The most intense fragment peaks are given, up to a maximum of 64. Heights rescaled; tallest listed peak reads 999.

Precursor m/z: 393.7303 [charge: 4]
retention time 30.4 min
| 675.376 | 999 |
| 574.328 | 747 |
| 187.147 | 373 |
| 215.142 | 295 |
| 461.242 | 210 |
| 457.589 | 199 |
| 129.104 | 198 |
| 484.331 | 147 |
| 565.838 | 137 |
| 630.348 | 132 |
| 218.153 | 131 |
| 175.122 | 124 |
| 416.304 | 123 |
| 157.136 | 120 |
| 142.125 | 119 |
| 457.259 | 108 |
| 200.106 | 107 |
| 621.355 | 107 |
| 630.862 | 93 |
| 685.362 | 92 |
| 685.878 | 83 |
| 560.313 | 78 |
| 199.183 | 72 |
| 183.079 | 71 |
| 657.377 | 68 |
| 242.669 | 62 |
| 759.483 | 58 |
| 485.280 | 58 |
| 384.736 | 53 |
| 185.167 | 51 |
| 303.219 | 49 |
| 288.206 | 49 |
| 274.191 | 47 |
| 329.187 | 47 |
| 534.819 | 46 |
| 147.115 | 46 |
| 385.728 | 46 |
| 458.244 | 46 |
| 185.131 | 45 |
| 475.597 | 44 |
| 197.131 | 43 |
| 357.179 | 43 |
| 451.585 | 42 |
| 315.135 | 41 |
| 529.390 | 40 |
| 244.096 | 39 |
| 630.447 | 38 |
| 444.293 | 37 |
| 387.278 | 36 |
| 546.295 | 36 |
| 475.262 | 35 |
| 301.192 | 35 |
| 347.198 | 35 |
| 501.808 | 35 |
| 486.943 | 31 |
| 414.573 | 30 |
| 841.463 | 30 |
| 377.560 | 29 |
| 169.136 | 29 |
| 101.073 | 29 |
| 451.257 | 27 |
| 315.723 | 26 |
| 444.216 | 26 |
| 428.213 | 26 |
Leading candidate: LAQEGADKETILKR 99%
PTMs: none
Formula: C67H118N20O23
Calculated monoisotopic mass: 1570.8679 Da
Share of listed intensity explained: 17%
From protein: DegV family protein (RAK27_17805, A0AAW9K8J9)
Position in protein: 133-146
Taxon: Carnobacterium maltaromaticum
Neutral mass: 1570.892 Da
Fragment matches: 101.073 [imm(Q)], 157.136 [a2], 175.122 [y1], 185.131 [b2], 303.219 [y2], 315.723 [y5^2+], 377.560 [y10^3+], 416.304 [y3], 444.293 [y7^2+], 486.943 [y13^3+], 501.808 [y8^2+], 529.390 [y4], 565.838 [y10^2+], 621.355 [y11-18^2+], 685.878 [y12-17^2+], 759.483 [y6]

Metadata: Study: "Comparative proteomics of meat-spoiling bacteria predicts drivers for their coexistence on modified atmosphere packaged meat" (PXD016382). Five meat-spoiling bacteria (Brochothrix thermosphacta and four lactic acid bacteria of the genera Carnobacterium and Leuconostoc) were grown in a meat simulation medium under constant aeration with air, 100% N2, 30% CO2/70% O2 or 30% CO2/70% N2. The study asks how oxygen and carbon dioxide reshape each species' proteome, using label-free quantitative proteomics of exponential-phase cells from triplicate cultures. The sample: material: bacterial cells; medium: meat simulation medium; time: exponential growth phase. Proteins were digested with trypsin. These are HCD spectra acquired on Q Exactive HF-X.